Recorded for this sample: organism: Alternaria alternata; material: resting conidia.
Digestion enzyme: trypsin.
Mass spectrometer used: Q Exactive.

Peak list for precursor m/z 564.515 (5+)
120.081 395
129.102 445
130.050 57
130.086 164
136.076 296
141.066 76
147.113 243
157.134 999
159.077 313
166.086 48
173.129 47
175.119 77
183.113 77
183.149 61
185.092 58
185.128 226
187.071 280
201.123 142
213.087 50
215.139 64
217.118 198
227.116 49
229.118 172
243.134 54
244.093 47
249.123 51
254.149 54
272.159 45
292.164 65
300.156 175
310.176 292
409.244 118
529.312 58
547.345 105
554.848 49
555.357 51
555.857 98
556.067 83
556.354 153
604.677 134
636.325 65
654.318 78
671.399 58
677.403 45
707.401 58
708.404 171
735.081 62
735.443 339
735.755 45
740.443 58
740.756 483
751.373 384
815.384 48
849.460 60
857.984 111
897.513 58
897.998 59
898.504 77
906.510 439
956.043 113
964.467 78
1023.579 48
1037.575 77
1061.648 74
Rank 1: AIDAIDPPSRPTDKPLRLPLQDVYK - 0.90
Calculated mass: 2817.5389 Da
Bond coverage: 9 of 24
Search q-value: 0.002
Precursor neutral mass: 2817.539 Da
Cleavage: one end was not made by the enzyme
Stretches of unproven order: A1-I2, A4-D6, P8-D13, P15-D22
Matched peaks:
| m/z | ion |
|---|---|
| 147.113 | y(1) |
| 310.176 | y(2) |
| 409.244 | y(3) |
| 671.399 | y(11)++ |
| 735.443 | y(12)++ |
| 708.404 | y(18)+++ |
| 740.756 | y(19)+++ |
| 185.128 | b(2) |
| 300.156 | b(3) |
| 129.102 | y(1)-H2O |
| 130.086 | y(1)-NH3 |
| 292.164 | y(2)-H2O |
| 157.134 | a(2) |
| 272.159 | a(3) |
| 654.318 | PSRPTD internal |
| 136.076 | imm Y |